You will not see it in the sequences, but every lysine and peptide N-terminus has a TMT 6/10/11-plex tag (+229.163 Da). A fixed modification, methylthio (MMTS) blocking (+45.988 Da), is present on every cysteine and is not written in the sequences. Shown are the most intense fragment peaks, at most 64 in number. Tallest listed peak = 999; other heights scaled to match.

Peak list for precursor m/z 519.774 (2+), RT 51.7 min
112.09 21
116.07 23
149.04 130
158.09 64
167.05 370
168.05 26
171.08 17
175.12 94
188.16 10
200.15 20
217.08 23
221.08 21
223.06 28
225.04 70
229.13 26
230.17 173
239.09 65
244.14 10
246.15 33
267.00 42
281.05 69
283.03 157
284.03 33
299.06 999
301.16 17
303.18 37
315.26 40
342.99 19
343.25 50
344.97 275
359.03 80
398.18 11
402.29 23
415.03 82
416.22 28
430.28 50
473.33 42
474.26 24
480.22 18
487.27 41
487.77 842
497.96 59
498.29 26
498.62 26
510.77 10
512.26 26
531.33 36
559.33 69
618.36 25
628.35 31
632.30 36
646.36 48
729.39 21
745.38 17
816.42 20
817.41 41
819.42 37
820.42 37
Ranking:
- LSESM[Oxidation]AR | strong
Bonds covered: 6 of 6
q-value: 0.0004
Measured neutral mass: 1037.533 Da
Order not shown by the fragments: none
Assigned peaks:
- 175.12: y1
- 246.15: y2
- 480.22: y4
- 343.25: b1
- 430.28: b2
- 559.33: b3
- 646.36: b4
- 158.09: y1-NH3
- 229.13: y2-NH3
- 416.22: y4-CH4SO
- 632.30: y6-CH4SO
- 628.35: b4-H2O
- 729.39: b5-CH4SO
- 315.26: a1
- 402.29: a2
- 531.33: a3
- 618.36: a4
- 487.77: prec-CH4SO²⁺
- 510.77: prec-H2O²⁺
- 112.09: immonium R-NH3
- 230.17: intact tag

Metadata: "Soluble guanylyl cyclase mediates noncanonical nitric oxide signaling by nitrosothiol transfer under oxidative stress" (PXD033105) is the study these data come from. The study's record names Mus musculus and Rattus norvegicus. Proteolysis: trypsin. MS instrument: Q Exactive HF.